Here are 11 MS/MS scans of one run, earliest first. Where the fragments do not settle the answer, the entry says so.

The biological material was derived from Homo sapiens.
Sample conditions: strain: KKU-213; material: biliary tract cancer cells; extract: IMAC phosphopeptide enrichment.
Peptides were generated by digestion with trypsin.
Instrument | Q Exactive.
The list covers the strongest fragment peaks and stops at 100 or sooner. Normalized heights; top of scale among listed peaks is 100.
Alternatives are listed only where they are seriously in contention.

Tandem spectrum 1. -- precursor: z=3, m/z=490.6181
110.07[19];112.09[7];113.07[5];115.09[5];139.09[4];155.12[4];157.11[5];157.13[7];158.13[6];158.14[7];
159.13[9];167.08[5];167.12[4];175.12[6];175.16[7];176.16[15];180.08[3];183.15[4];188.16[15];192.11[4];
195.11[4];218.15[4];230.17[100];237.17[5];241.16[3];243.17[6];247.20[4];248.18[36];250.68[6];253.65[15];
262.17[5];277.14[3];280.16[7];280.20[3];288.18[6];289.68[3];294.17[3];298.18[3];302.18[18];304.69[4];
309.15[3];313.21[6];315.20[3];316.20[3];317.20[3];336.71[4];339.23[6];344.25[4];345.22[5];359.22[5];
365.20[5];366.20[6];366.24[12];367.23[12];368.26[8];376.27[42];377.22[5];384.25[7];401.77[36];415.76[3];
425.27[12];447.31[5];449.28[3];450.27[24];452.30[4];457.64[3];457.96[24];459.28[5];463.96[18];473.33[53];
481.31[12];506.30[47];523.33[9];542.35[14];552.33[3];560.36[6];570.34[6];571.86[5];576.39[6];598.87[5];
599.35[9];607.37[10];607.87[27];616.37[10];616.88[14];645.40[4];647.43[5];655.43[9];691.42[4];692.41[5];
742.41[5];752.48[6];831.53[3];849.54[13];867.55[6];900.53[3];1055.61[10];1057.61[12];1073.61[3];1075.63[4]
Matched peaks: 376.27 [y1 +K[+229.1629]], 473.33 [y2 +P], 237.17 [y2^2], 367.23 [b1 +[+229.1629]-H], 523.33 [b2 +R], 262.17 [b2^2], 359.22 [b4^2 +PP], 415.76 [b5^2 +L], 542.35 [y3-H3PO4], 655.43 [y4-H3PO4], 752.48 [y5-H3PO4], 849.54 [y6-H3PO4], 425.27 [y6-H3PO4^2], 506.30 [b2-NH3], 253.65 [b2-NH3^2], 302.18 [b3-NH3^2], 450.27 [b6-H3PO4^2], 339.23 [a1], 457.96 [precursor-H3PO4^3], 110.07 [imm H], 112.09 [imm R-NH3], 230.17 [tag ion]
Interpretation: [+229.1629]-HRPPLS[+79.9663]PK[+229.1629]
Confidence: firm, 99%
Protein match: Ribonucleoprotein PTB-binding 1 (RAVER1, Q8IY67)
Neutral mass: 1468.832 Da

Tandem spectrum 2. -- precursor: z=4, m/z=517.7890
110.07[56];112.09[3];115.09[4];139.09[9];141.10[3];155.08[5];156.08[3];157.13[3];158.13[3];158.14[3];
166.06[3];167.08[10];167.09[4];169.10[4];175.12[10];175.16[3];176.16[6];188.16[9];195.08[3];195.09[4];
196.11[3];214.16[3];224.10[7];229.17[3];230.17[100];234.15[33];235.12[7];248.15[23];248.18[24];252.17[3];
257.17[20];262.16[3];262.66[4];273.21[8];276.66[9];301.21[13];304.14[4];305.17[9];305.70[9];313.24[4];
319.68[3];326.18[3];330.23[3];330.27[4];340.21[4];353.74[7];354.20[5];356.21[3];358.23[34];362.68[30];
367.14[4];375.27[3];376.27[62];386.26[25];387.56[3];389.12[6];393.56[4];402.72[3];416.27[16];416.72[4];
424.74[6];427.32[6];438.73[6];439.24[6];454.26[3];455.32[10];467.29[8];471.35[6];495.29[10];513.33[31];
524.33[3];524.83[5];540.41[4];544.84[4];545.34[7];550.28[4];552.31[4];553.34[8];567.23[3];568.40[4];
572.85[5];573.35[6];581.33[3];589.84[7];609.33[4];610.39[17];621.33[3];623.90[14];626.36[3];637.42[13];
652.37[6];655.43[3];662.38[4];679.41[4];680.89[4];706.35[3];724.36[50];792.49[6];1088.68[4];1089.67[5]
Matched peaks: 376.27 [y1 +K[+229.1629]], 513.33 [y2 +H], 257.17 [y2^2], 610.39 [y3 +P], 305.70 [y3^2], 301.21 [b1 +[+229.1629]-A], 358.23 [b2 +G], 495.29 [b3 +H], 248.15 [b3^2], 552.31 [b4 +G], 276.66 [b4^2], 609.33 [b5 +G], 305.17 [b5^2], 724.36 [b6 +D], 362.68 [b6^2], 589.84 [b8^2 +PK[+229.1629]], 393.56 [b8^3], 679.41 [y4-H3PO4], 340.21 [y4-H3PO4^2], 792.49 [y5-H3PO4], 623.90 [y7-H3PO4^2], 706.35 [b6-H2O], 680.89 [b10-H3PO4^2], 273.21 [a1], 330.23 [a2], 467.29 [a3], 581.33 [a5], 167.09 [internal GH-CO], 195.09 [internal GH], 235.12 [internal PH], 367.14 [internal HGGD], 427.32 [internal PK[+229.1629]-CO], 455.32 [internal PK[+229.1629]], 471.35 [internal K[+229.1629]L], 568.40 [internal PK[+229.1629]L], 110.07 [imm H], 230.17 [tag ion]
Interpretation: [+229.1629]-AGHGGDPK[+229.1629]LS[+79.9663]PHK[+229.1629]
Confidence: firm, 99%
Protein match: Immortalization up-regulated protein (IMUP, Q9GZP8)
Neutral mass: 2067.127 Da

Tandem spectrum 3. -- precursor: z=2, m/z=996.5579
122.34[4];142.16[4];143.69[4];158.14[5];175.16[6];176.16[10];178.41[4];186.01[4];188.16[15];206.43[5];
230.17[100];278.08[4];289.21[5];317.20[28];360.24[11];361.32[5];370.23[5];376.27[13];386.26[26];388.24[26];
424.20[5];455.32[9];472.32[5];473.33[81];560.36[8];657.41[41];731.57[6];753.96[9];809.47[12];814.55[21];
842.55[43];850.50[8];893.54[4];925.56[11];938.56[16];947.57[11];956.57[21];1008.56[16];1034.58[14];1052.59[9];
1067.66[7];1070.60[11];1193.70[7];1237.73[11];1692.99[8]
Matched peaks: 376.27 [y1 +K[+229.1629]], 473.33 [y2 +P], 560.36 [y3 +S], 657.41 [y4 +P], 317.20 [b1 +[+229.1629]-S], 388.24 [b2 +A], 842.55 [b4 +PK[+229.1629]], 1067.66 [b6 +PQ], 455.32 [y2-H2O], 1052.59 [y8-H3PO4], 753.96 [y10-H3PO4^2], 370.23 [b2-H2O], 1237.73 [b8-H3PO4], 289.21 [a1], 360.24 [a2], 814.55 [a4], 947.57 [precursor-H3PO4^2], 230.17 [tag ion]
Interpretation: [+229.1629]-SAPK[+229.1629]PQTS[+79.9663]PSPK[+229.1629]
Confidence: good, 90%
Also possible: [+229.1629]-SAPK[+229.1629]PQT[+79.9663]SPSPK[+229.1629] (speculative, 5%)
Protein match: Adenylyl cyclase-associated protein 1 (CAP1, Q01518)
Neutral mass: 1991.101 Da

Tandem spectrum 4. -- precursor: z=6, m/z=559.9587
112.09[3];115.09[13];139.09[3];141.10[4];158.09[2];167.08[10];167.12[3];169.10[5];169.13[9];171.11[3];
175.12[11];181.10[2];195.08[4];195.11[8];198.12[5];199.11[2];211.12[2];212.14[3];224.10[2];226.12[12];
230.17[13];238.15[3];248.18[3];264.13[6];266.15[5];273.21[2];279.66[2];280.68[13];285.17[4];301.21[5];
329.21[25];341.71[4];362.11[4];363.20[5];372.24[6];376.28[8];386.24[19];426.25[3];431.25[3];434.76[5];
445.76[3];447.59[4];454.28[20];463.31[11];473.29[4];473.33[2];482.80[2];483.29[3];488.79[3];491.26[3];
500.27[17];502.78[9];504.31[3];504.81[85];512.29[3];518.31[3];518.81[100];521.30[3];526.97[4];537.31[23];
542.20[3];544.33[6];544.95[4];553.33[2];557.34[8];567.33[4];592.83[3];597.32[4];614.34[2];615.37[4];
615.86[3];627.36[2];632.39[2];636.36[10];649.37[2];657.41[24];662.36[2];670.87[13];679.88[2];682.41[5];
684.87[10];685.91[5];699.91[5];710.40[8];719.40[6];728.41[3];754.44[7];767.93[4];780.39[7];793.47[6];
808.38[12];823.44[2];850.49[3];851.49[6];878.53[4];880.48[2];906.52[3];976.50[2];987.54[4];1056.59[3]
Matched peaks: 175.12 [y1 +R], 557.34 [y5], 454.28 [y8^2 +PPR], 301.21 [b1 +[+229.1629]-A], 372.24 [b2 +A], 473.29 [b3 +T], 544.33 [b4 +A], 615.37 [b5 +A], 386.24 [b6^2 +R], 434.76 [b7^2 +P], 483.29 [b8^2 +P], 518.81 [b9^2 +A], 567.33 [b10^2 +P], 615.86 [b11^2 +P], 699.91 [b13^2 +PA], 158.09 [y1-NH3], 793.47 [y7-NH3], 445.76 [y8-NH3^2], 488.79 [y9-H3PO4^2], 537.31 [y10-H3PO4^2], 636.36 [y12-H3PO4^2], 808.38 [y14-H2O^2], 754.44 [b6-NH3], 851.49 [b7-NH3], 426.25 [b7-NH3^2], 273.21 [a1], 266.15 [internal PPA], 362.11 [internal PPS[+79.9663]], 363.20 [internal PPAP], 491.26 [internal PPAPQ], 112.09 [imm R-NH3], 230.17 [tag ion]
Interpretation: [+229.1629]-AATAARPPAPPPAPQPPS[+79.9663]PTPS[+79.9663]PPRPTLAR as its M+1 isotope
Confidence: good, 90%
Also possible: [+229.1629]-AATAARPPAPPPAPQPPSPT[+79.9663]PS[+79.9663]PPRPTLAR as its M+1 isotope (speculative, 10%)
Protein match: Proline-rich AKT1 substrate 1 (AKT1S1, Q96B36)
Neutral mass: 3353.709 Da (M+1 peak)

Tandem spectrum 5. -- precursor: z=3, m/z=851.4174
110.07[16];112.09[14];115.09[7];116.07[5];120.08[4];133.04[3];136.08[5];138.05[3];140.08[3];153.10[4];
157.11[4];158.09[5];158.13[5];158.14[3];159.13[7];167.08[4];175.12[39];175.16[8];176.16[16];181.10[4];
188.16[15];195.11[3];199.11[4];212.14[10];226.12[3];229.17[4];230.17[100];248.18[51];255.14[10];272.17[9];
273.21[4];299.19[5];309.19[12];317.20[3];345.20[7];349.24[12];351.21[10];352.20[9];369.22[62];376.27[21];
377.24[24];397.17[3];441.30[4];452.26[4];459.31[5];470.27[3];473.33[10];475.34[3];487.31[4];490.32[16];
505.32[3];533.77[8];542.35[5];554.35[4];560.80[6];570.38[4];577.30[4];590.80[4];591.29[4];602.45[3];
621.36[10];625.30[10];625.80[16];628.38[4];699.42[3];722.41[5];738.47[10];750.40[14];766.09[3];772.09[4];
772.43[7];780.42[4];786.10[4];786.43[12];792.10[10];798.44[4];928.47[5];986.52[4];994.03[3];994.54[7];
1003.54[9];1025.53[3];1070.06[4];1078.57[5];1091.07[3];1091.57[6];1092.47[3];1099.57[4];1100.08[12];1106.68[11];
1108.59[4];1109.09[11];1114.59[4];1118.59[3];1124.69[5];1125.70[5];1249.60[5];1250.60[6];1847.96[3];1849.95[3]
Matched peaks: 175.12 [y1 +R], 272.17 [y2 +P], 369.22 [y3 +P], 377.24 [b1 +[+229.1629]-F], 490.32 [b2 +L], 621.36 [b3 +M], 750.40 [b4 +E], 533.77 [b6^2 +C[+57.0215]R], 590.80 [b7^2 +N], 157.11 [y1-H2O], 158.09 [y1-NH3], 255.14 [y2-NH3], 351.21 [y3-H2O], 352.20 [y3-NH3], 452.26 [y4-H3PO4], 505.32 [y7-H3PO4^2], 1106.68 [y8-H3PO4], 1249.60 [b8-H3PO4], 625.30 [b8-H3PO4^2], 349.24 [a1], 722.41 [a4], 112.09 [imm R-NH3], 120.08 [imm F], 133.04 [imm C(cam)], 230.17 [tag ion], 591.29 [b7^2+i], 625.80 [b8-H3PO4^2+i], 1250.60 [b8-H3PO4+i]
Interpretation: [+229.1629]-FLMEC[+57.0215]RNS[+79.9663]PVTK[+229.1629]T[+79.9663]PPR as its M+1 isotope
Confidence: tentative, 50%
Also possible: [+229.1629]-FLMEC[+57.0215]RNS[+79.9663]PVT[+79.9663]K[+229.1629]TPPR as its M+1 isotope (tentative, 50%)
Protein match: Eukaryotic translation initiation factor 4E-binding protein 1 (EIF4EBP1, Q13541)
Neutral mass: 2551.230 Da (M+1 peak)

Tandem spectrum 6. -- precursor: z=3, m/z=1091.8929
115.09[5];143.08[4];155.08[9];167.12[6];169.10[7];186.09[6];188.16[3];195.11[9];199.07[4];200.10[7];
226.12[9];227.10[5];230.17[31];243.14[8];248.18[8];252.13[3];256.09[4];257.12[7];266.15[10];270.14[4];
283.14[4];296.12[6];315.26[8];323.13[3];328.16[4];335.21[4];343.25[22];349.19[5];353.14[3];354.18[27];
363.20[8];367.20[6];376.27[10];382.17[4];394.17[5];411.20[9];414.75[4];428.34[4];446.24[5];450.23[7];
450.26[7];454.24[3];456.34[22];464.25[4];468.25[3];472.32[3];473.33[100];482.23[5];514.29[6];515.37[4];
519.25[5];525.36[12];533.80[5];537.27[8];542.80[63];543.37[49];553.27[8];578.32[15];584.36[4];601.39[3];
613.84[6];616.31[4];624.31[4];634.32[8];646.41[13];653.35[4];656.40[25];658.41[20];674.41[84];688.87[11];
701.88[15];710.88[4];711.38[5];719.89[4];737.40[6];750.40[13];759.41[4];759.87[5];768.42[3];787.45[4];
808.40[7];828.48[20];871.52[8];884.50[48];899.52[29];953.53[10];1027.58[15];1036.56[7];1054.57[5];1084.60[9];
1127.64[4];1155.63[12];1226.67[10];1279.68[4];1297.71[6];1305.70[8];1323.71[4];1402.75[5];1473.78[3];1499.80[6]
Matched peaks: 376.27 [y1 +K[+229.1629]], 473.33 [y2 +P], 601.39 [y3 +Q], 658.41 [y4 +G], 787.45 [y5 +E], 884.50 [y6 +P], 759.87 [y12^2], 343.25 [b1 +[+229.1629]-L], 456.34 [b2 +L], 543.37 [b3 +S], 674.41 [b4 +M], 828.48 [b6 +PG], 899.52 [b7 +A], 1027.58 [b8 +Q], 1084.60 [b9 +G], 1155.63 [b10 +A], 1226.67 [b11 +A], 1297.71 [b12 +A], 584.36 [y3-NH3], 953.53 [y7-H2O], 1054.57 [y8-H2O], 1323.71 [y11-H3PO4], 710.88 [y12-H3PO4^2], 525.36 [b3-H2O], 656.40 [b4-H2O], 315.26 [a1], 428.34 [a2], 515.37 [a3], 646.41 [a4], 871.52 [a7], 1127.64 [a10], 115.09 [internal AA-CO], 143.08 [internal AA], 155.08 [internal PG], 167.12 [internal PP-CO], 169.10 [internal PA], 186.09 [internal QG], 195.11 [internal PP], 200.10 [internal AQ], 226.12 [internal QP], 227.10 [internal PE], 257.12 [internal GAQ], 266.15 [internal PPA], 283.14 [internal GQP], 328.16 [internal AQGA], 354.18 [internal PGAQ], 411.20 [internal PGAQG], 482.23 [internal PGAQGA], 230.17 [tag ion], 711.38 [y12-H3PO4^2+i]
Interpretation: [+229.1629]-LLSMPGAQGAAAAGSEP[+15.9949]PPAT[+79.9663]TSPEGQPK[+229.1629] as its M+1 isotope
Confidence: good, 95%
Protein match: Histone-lysine N-methyltransferase EHMT2 (EHMT2, Q96KQ7)
Neutral mass: 3272.657 Da (M+1 peak)

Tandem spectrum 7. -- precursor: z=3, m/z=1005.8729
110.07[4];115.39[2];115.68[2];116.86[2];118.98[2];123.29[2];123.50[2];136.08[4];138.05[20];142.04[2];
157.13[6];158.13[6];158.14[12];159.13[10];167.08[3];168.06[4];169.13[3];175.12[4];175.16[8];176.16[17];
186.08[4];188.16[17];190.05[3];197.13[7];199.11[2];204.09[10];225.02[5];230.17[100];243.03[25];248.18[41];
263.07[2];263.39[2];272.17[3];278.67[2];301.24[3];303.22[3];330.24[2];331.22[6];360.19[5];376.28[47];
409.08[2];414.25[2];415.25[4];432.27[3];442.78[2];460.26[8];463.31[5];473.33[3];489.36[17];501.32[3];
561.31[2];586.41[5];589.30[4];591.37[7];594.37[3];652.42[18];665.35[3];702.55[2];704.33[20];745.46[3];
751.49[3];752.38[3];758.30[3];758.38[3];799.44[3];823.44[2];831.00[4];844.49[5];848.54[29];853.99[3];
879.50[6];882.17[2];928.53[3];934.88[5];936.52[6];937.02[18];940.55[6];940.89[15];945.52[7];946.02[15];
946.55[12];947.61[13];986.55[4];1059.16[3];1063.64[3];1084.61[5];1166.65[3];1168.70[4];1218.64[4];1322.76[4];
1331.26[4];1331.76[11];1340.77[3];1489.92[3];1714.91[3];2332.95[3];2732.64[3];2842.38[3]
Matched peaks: 376.28 [y1 +K[+229.1629]], 489.36 [y2 +L], 652.42 [y3 +Y], 751.49 [y4 +V], 848.54 [y5 +P], 947.61 [y6 +V], 331.22 [b1 +[+229.1629]-T], 460.26 [b2 +E], 589.30 [b3 +E], 704.33 [b4 +D], 1063.64 [y12-H3PO4^2], 844.49 [b9-H3PO4^2], 303.22 [a1], 432.27 [a2], 561.31 [a3], 360.19 [internal PVY], 136.08 [imm Y], 230.17 [tag ion]
Interpretation: [+229.1629]-TEEDSK[+229.1629]S[+79.9663]IK[+229.1629]S[+79.9663]DVPVYLK[+229.1629] as its M+1 isotope
Confidence: fair, 80%
Also possible: [+229.1629]-TEEDS[+79.9663]K[+229.1629]SIK[+229.1629]S[+79.9663]DVPVYLK[+229.1629] as its M+1 isotope (speculative, 15%)
Protein match: Centrosomal protein of 170 kDa (CEP170, Q5SW79)
Neutral mass: 3014.597 Da (M+1 peak)

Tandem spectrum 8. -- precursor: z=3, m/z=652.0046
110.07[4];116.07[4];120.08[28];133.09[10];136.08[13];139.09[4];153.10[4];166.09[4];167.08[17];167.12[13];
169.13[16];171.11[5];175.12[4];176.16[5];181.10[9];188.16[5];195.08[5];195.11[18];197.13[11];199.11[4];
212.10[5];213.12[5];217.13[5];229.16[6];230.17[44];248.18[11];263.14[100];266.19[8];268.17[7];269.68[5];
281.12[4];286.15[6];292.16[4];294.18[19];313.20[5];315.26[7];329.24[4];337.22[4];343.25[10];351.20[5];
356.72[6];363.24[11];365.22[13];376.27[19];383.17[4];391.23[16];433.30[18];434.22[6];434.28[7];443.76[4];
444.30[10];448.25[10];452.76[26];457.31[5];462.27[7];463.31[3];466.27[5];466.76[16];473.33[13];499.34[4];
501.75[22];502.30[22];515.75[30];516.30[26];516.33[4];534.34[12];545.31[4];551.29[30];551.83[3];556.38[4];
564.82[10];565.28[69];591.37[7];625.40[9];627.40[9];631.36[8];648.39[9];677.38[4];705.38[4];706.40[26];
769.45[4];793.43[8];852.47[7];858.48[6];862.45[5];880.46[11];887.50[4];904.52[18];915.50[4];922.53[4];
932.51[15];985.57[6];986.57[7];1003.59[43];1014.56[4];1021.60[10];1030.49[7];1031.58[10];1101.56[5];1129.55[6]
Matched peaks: 166.09 [y1 +F], 263.14 [y2 +P], 457.31 [b2 +[+229.1629]-AR], 229.16 [b2^2], 556.38 [b3 +V], 434.22 [b6^2 +S[+79.9663]SG], 1030.49 [b7 +Y], 515.75 [b7^2], 1129.55 [b8 +V], 565.28 [b8^2], 625.40 [b4-H3PO4], 313.20 [b4-H3PO4^2], 356.72 [b5-H3PO4^2], 769.45 [b6-H3PO4], 932.51 [b7-H3PO4], 466.76 [b7-H3PO4^2], 1031.58 [b8-H3PO4], 516.30 [b8-H3PO4^2], 564.82 [b9-H3PO4^2], 1101.56 [a8], 268.17 [internal PVA], 292.16 [internal PPP], 294.18 [internal VPP], 365.22 [internal PPVA], 391.23 [internal VPPP], 462.27 [internal PPPVA], 466.27 [internal PPVAT], 120.08 [imm F], 136.08 [imm Y], 230.17 [tag ion]
Interpretation: [+229.1629]-ARVS[+79.9663]SGYVPPPVATPF
Confidence: good, 90%
Also possible: [+229.1629]-ARVSS[+79.9663]GYVPPPVATPF (speculative, 5%)
Protein match: Zyxin (ZYX, Q15942)
Neutral mass: 1952.992 Da

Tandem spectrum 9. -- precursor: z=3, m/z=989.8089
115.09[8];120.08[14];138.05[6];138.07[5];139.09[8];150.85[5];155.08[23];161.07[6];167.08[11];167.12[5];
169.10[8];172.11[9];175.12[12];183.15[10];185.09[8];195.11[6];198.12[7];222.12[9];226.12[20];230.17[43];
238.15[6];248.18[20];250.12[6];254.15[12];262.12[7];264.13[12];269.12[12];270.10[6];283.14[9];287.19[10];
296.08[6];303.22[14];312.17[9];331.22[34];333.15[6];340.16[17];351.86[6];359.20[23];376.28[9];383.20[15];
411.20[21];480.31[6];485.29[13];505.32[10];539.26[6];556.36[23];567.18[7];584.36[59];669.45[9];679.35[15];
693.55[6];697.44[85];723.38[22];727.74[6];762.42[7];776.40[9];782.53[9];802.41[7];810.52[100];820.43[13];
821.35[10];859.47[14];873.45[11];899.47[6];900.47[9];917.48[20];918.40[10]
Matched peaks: 175.12 [y1 +R], 359.20 [y3 +PS], 821.35 [y7], 918.40 [y8 +P], 331.22 [b1 +[+229.1629]-T], 485.29 [b3 +PG], 584.36 [b4 +V], 697.44 [b5 +L], 810.52 [b6 +L], 723.38 [y7-H3PO4], 820.43 [y8-H3PO4], 917.48 [y9-H3PO4], 303.22 [a1], 556.36 [a4], 669.45 [a5], 782.53 [a6], 155.08 [internal PG], 167.08 [internal PS-H2O], 167.12 [internal PP-CO], 185.09 [internal PS], 195.11 [internal PP], 226.12 [internal PGA], 254.15 [internal PGV], 262.12 [internal GFG], 283.14 [internal PGAG], 333.15 [internal AGFG], 340.16 [internal PGAGG], 411.20 [internal PGAGGA], 480.31 [internal PGVLL], 120.08 [imm F], 230.17 [tag ion]
Interpretation: [+229.1629]-TPGVLLPGAGGAAGFGMTS[+79.9663]PPPPTS[+79.9663]PSR as its M+1 isotope
Confidence: fair, 70%
Also possible: [+229.1629]-TPGVLLPGAGGAAGFGMT[+79.9663]SPPPPTS[+79.9663]PSR as its M+1 isotope (speculative, 10%); [+229.1629]-TPGVLLPGAGGAAGFGMTS[+79.9663]PPPPT[+79.9663]SPSR as its M+1 isotope (speculative, 10%)
Neutral mass: 2966.405 Da (M+1 peak)

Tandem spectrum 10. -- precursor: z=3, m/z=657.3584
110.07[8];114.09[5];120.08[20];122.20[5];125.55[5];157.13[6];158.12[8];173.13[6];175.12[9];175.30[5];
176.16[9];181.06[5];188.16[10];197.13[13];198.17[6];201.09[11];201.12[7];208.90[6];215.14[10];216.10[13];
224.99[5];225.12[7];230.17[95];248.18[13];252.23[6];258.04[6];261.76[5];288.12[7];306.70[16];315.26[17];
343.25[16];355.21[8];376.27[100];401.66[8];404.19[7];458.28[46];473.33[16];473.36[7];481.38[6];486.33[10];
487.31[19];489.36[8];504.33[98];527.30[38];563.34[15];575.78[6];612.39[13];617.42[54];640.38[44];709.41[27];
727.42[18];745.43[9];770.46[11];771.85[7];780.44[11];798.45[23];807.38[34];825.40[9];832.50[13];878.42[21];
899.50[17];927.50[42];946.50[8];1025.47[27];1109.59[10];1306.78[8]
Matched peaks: 376.27 [y1 +K[+229.1629]], 504.33 [y2 +Q], 617.42 [y3 +L], 832.50 [y5 +SQ], 343.25 [b1 +[+229.1629]-I], 458.28 [b2 +D], 825.40 [b5 +S[+79.9663]LS], 1025.47 [b7 +AQ[+0.9840]], 486.33 [y2-H2O], 487.31 [y2-NH3], 527.30 [b3-H3PO4], 640.38 [b4-H3PO4], 727.42 [b5-H3PO4], 807.38 [b5-H2O], 798.45 [b6-H3PO4], 878.42 [b6-H2O], 927.50 [b7-H3PO4], 315.26 [a1], 173.13 [internal LS-CO], 201.09 [internal AQ[+0.9840]], 201.12 [internal LS], 216.10 [internal SQ], 288.12 [internal SAQ[+0.9840]], 230.17 [tag ion]
Interpretation: [+229.1629]-IDS[+79.9663]LSAQ[+0.9840]LSQLQK[+229.1629]
Confidence: good, 90%
Protein match: Prelamin-A/C (LMNA, P02545)
Neutral mass: 1969.053 Da

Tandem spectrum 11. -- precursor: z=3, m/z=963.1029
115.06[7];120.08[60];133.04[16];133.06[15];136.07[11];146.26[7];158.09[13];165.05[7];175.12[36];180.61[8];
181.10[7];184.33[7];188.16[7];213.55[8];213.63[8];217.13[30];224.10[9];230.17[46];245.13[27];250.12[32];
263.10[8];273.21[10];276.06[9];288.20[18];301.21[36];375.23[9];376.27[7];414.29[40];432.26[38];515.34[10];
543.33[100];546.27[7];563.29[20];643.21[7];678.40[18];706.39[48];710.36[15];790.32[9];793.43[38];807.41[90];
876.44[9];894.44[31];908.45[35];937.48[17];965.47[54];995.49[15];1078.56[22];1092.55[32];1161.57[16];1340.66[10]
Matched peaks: 175.12 [y1 +R], 288.20 [y2 +L], 375.23 [y3 +S], 432.26 [y4 +G], 563.29 [y5 +M], 710.36 [y6 +F], 807.41 [y7 +P], 894.44 [y8 +S], 995.49 [y9 +T], 1092.55 [y10 +P], 301.21 [b1 +[+229.1629]-A], 414.29 [b2 +L], 543.33 [b3 +E], 706.39 [b4 +Y], 793.43 [b5 +S], 908.45 [b6 +N[+0.9840]], 965.47 [b7 +G], 1078.56 [b8 +I], 158.09 [y1-NH3], 546.27 [y5-NH3], 876.44 [y8-H2O], 1161.57 [y11-H3PO4], 273.21 [a1], 515.34 [a3], 678.40 [a4], 937.48 [a7], 217.13 [internal PF-CO], 245.13 [internal PF], 263.10 [internal FD], 276.06 [internal DC[+57.0215]], 120.08 [imm F], 133.04 [imm C(cam)], 136.07 [imm Y], 230.17 [tag ion]
Interpretation: [+229.1629]-ALEYSN[+0.9840]GIFDC[+57.0215]QS[+79.9663]PTSPFMGSLR
Confidence: good, 90%
Protein match: Liprin-beta-1 (PPFIBP1, Q86W92)
Neutral mass: 2886.287 Da